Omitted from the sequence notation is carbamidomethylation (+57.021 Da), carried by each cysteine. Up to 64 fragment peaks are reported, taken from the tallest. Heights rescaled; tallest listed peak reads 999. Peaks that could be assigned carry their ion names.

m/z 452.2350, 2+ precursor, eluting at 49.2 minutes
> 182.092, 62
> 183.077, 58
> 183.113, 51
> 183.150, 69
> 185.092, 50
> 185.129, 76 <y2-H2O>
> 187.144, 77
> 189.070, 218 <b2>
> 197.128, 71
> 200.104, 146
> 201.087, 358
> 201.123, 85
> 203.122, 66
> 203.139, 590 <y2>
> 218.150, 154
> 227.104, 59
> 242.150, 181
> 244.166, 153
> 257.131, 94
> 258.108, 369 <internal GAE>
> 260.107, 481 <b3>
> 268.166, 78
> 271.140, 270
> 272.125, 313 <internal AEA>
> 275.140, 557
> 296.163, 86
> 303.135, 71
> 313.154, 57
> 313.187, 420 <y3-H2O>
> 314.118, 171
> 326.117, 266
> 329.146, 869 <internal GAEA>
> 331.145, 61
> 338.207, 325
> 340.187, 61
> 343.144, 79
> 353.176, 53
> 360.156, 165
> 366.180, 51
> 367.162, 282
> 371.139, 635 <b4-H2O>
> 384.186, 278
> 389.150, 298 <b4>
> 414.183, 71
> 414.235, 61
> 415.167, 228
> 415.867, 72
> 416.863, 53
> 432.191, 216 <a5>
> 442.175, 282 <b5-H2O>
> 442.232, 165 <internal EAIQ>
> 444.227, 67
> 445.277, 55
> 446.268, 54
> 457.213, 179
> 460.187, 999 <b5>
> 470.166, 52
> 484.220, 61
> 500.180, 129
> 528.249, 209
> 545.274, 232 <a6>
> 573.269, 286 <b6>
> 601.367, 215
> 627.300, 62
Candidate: MGAEAIQAL, near certain
PTMs: none
Chemical formula: C38H66N10O13S
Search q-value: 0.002
Measured neutral mass: 902.455 Da
Peptide ends: one end was not made by the enzyme
Residues the ladder does not order: M1-G2, A8-L9

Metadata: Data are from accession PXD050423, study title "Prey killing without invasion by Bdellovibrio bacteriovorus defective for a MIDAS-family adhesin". Peptides were generated by digestion with trypsin. These are HCD spectra acquired on Q Exactive.